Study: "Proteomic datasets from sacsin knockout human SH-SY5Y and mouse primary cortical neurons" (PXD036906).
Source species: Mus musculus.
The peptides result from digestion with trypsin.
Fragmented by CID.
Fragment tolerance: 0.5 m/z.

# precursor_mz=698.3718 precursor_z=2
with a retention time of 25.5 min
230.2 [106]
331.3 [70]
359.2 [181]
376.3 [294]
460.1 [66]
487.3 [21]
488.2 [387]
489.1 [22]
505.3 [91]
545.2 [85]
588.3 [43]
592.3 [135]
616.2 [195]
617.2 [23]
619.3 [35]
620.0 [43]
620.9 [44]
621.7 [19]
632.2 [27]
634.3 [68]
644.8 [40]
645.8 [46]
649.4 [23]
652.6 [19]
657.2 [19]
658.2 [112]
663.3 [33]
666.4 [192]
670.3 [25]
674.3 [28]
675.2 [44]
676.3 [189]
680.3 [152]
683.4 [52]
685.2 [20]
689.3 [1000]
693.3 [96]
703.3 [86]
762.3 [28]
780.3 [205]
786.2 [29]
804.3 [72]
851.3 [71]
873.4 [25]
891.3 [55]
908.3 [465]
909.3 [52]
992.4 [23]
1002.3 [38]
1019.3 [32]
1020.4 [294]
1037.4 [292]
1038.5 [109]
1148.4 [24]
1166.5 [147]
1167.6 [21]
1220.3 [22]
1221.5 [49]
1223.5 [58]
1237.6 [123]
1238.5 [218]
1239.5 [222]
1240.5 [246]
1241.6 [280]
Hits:
  [TMT6plex]-EEGASTSEK[TMT6plex] | almost certain, 99%
Chemical formula: C52[13C]8H100N12[15N]2O23
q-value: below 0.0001
Neutral mass: 1394.729 Da
Fragment matches: 331.3 a(1); 359.2 b(1); 376.3 y(1); 460.1 a(2); 487.3 y(2)-H2O; 488.2 b(2); 489.1 b(2) 13C; 505.3 y(2); 545.2 b(3); 588.3 a(4); 592.3 y(3); 616.2 b(4); 617.2 b(4) 13C; 676.3 y(4)-NH3; 685.2 b(5)-H2O; 689.3 precursor-H2O^2; 693.3 y(4); 703.3 b(5); 762.3 y(5)-H2O; 780.3 y(5); 804.3 b(6); 873.4 b(7)-H2O; 891.3 b(7); 908.3 y(7); 909.3 y(7) 13C; 992.4 a(8); 1002.3 b(8)-H2O; 1020.4 b(8); 1037.4 y(8); 1038.5 y(8) 13C